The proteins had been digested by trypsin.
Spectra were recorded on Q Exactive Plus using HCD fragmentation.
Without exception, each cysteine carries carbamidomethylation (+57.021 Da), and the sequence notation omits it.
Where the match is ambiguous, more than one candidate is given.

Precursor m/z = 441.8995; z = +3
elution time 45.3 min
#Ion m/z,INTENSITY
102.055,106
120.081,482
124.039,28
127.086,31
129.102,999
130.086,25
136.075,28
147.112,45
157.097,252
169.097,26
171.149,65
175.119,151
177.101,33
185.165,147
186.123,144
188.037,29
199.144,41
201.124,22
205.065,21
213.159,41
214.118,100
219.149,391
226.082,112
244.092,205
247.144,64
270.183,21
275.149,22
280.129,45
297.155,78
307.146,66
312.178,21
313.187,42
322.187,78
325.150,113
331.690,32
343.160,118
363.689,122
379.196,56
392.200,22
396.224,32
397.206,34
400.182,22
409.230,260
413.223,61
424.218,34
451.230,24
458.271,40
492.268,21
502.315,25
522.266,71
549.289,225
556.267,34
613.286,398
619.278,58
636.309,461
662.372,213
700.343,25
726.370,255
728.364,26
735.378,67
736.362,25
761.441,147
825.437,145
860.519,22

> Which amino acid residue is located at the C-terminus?
Arginine, written R.

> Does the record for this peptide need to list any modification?
Yes, record oxidation on M9.

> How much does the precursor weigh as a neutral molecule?
With 1.00728 as the proton mass, (m/z − 1.00728) × 3 = 1322.677 Da.

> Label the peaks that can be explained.
y1 +R at 175.12 | y2 +H at 312.18 | y3 +P at 409.23 | y4 +M[Oxidation] at 556.27 | y5 +G at 613.29 | y5^2 at 307.15 | y6 +I at 726.37 | y6^2 at 363.69 | y7 +V at 825.44 | y7^2 at 413.22 | b2 +GV at 157.10 | b4 +EN at 400.18 | y3-17 at 392.20 | y4-64 at 492.27 | y5-64 at 549.29 | y5-64^2 at 275.15 | y6-64 at 662.37 | y6-64^2 at 331.69 | y7-64 at 761.44 | a2 at 129.10 | VIG internal at 270.18 | NVV internal at 313.19 | VEN-18 internal at 325.15 | VEN internal at 343.16 | imm. E at 102.06

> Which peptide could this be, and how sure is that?
GVENVVIGM[Oxidation]PHR
Confidence: near certain
Alternative assignments: none

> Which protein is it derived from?
2-oxoglutarate dehydrogenase, mitochondrial (AXG93_4188s1010, A0A176WDE6), residues 305 to 316.

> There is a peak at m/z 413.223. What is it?
m/z: 413.223 | Ion: y7^2 | Description: the last 7 residues (VIGMPHR), charge 2+

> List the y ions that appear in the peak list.
y1, y2, y3, y4, y5, y6 and y7.